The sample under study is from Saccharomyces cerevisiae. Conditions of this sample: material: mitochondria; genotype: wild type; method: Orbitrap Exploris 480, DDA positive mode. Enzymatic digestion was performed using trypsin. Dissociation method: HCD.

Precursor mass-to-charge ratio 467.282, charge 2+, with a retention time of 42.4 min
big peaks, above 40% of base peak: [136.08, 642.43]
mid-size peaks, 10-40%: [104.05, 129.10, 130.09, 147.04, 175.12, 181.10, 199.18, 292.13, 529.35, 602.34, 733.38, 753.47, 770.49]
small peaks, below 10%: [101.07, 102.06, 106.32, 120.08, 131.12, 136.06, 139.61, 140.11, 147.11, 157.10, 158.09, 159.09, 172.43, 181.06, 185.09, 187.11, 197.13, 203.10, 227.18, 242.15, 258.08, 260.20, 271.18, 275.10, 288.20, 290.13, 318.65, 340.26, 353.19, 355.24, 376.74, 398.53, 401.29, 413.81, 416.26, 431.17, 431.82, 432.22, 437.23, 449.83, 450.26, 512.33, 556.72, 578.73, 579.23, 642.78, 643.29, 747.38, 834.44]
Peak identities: 101.07: immonium Q; 136.08: immonium Y; 158.09: y1-NH3; 199.18: int(II-CO); 227.18: int(II); 242.15: int(QL); 271.18: y2-NH3; 275.10: b2-NH3; 288.20: y2; 292.13: b2; 355.24: int(LQI); 401.29: y3; 512.33: y4-NH3; 529.35: y4; 642.43: y5; 753.47: y6-NH3; 770.49: y6
Call: YQLQIIR (0.99)
Modifications: none | Molecular formula: C43H72N12O11 | Monoisotopic mass: 932.5444 Da | Explained intensity: 50% | Bond coverage: 5 of 6 | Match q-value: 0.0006 | Source protein: ATPase expression protein 1, mitochondrial (AEP1, P32493) | Protein's organism: Saccharomyces cerevisiae | Observed mass: 932.549 Da | Order not shown by the fragments: I6-R7
Likely interfering peptide: TTMWQIR [z=2] - 203.10: b2; 416.26: y3; 602.34: y4; 733.38: y5; 834.44: y6